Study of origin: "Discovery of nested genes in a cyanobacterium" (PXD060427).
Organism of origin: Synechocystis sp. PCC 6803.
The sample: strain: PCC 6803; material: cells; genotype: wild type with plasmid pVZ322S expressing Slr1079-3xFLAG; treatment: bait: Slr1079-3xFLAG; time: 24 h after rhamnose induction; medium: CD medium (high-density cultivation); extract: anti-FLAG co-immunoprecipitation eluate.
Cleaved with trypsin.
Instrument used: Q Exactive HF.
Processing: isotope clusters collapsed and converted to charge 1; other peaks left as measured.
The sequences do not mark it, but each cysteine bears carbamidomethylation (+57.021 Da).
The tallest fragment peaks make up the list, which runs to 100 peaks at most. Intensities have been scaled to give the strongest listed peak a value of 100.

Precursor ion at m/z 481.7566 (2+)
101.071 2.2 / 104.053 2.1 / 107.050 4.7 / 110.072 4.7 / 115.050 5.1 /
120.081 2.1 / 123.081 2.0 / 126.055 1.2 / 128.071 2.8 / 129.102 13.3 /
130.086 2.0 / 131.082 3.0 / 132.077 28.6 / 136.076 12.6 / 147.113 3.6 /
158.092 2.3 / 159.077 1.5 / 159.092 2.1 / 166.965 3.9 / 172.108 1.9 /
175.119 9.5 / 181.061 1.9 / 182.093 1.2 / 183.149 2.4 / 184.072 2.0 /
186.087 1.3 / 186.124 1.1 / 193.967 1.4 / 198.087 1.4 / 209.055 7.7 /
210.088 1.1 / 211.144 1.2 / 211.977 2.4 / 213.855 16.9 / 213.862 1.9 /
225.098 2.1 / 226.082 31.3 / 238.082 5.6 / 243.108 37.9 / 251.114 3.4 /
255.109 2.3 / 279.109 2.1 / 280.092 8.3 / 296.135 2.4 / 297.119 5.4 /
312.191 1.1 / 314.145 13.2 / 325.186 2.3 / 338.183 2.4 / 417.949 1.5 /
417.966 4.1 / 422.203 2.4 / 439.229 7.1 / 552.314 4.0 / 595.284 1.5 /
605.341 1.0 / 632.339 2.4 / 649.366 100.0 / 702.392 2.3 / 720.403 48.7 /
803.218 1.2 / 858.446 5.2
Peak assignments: 175.119 y1 | 338.183 y2 | 439.229 y3 | 552.314 y4 | 649.366 y5 | 325.186 y5(2+) | 720.403 y6 | 243.108 b2 | 314.145 b3 | 158.092 y1-NH3 | 422.203 y3-NH3 | 632.339 y5-NH3 | 702.392 y6-H2O | 225.098 b2-H2O | 226.082 b2-NH3 | 296.135 b3-H2O | 297.119 b3-NH3 | 183.149 PL-CO internal | 211.144 PL internal | 312.191 PLT internal | 101.071 imm. Q | 136.076 imm. Y
Shortlist: {"NQAPLTYR": "almost certain, 99%"}
Modified residues: none; Molecular formula: C42H67N13O13; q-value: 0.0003; Protein match: Photosystem I-associated linker protein CpcL (cpcL, P74625); Species: Synechocystis sp.; Observed mass: 961.499 Da